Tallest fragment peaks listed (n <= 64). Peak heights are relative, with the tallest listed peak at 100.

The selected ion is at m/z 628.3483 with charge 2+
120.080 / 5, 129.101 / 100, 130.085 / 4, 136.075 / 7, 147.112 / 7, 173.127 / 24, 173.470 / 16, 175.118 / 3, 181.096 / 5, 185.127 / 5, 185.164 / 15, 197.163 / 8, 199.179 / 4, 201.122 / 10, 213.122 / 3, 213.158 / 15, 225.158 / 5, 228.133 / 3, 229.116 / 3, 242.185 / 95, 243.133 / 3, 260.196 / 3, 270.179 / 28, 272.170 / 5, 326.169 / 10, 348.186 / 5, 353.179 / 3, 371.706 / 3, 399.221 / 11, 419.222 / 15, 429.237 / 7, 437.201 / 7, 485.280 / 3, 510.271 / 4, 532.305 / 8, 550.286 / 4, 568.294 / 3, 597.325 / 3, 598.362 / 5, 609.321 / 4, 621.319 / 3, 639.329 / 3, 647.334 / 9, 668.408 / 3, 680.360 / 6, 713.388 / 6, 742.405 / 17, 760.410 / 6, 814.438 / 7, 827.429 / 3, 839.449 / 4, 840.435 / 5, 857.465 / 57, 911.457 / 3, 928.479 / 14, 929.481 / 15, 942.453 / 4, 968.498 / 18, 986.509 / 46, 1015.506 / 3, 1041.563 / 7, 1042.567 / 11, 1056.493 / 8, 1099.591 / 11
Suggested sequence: (+57.02)-VIEPLDIASNK
Probability: 0.80
Lower-ranked matches: another sequence or form (0.20)
Ion assignments: a1 (129.101); a2 (242.185); y8 (857.465); y9 (986.509); b2 (270.179); y9-H2O (968.498); y7-H2O (742.405); y4 (419.222); b3 (399.221); y10 (1099.591); internal-PLD (326.169); internal-LD-CO (201.122); y6 (647.334); y5 (532.305); y8++ (429.237); y1 (147.112); y7 (760.410); y3 (348.186); internal-IA (185.127); y8-NH3 (840.435); y1-NH3 (130.085); y8-H2O (839.449); internal-PLDIAS (597.325); internal-LD (229.116); internal-IE (243.133); y7-H2O++ (371.706)

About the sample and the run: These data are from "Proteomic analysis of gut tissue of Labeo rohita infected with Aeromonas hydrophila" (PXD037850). Taxonomy: Labeo rohita. Sample details: material: intestine tissue; treatment: vehicle (PBS injection); time: 48 hours post infection. The digesting enzyme was trypsin. The mass spectrometer used was Orbitrap Fusion, with HCD as the fragmentation method.